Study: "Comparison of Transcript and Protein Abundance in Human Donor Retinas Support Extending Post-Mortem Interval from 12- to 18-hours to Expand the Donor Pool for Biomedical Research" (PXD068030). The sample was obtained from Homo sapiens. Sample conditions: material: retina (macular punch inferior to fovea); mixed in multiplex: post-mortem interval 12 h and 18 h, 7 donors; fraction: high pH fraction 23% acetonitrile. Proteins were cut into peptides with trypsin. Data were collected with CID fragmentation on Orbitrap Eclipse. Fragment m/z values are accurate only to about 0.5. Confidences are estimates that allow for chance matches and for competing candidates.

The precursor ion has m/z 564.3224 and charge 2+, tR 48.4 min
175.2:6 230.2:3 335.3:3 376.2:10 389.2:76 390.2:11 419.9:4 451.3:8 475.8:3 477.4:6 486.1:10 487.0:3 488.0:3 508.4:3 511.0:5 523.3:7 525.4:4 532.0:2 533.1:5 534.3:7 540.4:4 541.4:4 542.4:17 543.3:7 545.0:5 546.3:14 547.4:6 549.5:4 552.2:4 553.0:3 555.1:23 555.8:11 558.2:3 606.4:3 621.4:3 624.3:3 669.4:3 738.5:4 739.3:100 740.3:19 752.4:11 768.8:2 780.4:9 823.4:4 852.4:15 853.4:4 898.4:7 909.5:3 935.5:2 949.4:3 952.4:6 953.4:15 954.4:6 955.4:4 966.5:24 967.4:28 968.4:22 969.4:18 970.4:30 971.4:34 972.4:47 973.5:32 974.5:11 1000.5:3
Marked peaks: 175.2 -> y1; 389.2 -> y3; 752.4 -> y6; 376.2 -> b1; 523.3 -> b2; 624.3 -> b3; 739.3 -> b4; 852.4 -> b5; 953.4 -> b6; 606.4 -> b3-18; 935.5 -> b6-18; 555.1 -> precursor-18^2; 390.2 -> y3 iso1; 740.3 -> b4 iso1; 853.4 -> b5 iso1; 954.4 -> b6 iso1
Sequences that fit:
1) [TMTpro]-AFTDLTR (0.99)
Calculated monoisotopic mass: 1126.6307 Da
Precursor mass error: -0.4 ppm
Intensity explained: 41%
Protein: Ras-related protein Rab-39B (RAB39B, Q96DA2)
Residues: 163-169